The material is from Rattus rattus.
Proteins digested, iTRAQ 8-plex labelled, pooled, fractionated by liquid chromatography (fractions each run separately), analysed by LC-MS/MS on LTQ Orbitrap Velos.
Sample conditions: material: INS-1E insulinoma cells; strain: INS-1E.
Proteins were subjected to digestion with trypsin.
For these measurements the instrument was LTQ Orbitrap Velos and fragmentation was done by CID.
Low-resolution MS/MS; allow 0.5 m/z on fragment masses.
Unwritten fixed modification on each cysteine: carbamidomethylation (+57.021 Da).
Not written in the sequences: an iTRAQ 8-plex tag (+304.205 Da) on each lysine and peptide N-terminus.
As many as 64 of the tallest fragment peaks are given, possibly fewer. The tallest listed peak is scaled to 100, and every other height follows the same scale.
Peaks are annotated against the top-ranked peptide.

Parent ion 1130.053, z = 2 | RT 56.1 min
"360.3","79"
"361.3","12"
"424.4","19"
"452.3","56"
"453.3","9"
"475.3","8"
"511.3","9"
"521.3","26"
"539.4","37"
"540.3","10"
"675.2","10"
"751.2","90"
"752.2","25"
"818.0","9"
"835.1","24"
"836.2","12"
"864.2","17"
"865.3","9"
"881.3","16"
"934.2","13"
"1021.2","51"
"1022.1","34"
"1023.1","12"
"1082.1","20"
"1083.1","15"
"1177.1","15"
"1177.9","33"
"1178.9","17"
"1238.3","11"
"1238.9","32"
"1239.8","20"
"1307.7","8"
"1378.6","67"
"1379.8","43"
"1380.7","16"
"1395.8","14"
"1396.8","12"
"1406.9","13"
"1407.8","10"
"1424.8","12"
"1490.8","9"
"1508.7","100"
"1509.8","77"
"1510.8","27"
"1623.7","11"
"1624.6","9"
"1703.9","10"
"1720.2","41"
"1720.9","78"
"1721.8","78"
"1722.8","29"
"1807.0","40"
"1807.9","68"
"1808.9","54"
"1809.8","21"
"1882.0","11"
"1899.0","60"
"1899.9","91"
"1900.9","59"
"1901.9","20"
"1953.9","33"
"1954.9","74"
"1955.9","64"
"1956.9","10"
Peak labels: 360.3 = y3, 475.3 = y4, 1395.8 = y12, 1508.7 = y13, 1623.7 = y14, 1720.9 = y15, 1807.9 = y16, 452.3 = b1, 539.4 = b2, 1424.8 = b10, 1899.9 = b14, 1378.6 = y12-NH3, 1490.8 = y13-H2O, 1703.9 = y15-NH3, 521.3 = b2-H2O, 1307.7 = b9-H2O, 1406.9 = b10-H2O, 1882.0 = b14-H2O, 424.4 = a1, 511.3 = a2 or y9²⁺, 361.3 = y3 M+1, 453.3 = b1 M+1, 540.3 = b2 M+1, 1379.8 = y12-NH3 M+1, 1396.8 = y12 M+1, 1407.8 = b10-H2O M+1, 1509.8 = y13 M+1, 1624.6 = y14 M+1, 1721.8 = y15 M+1, 1808.9 = y16 M+1, 1900.9 = b14 M+1
Match: FSPDLW(diox)GVSVCTVDGQR
ID confidence: 90%
Formula: C91[13C]7H151N26[15N]O32S; Bonds covered: 8 of 16; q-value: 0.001; Source protein: Glutaminase kidney isoform, mitochondrial (Gls, P13264); Location: 261-277; Order not fixed by the main ion series: W6-V10, C11-V13, G15-R17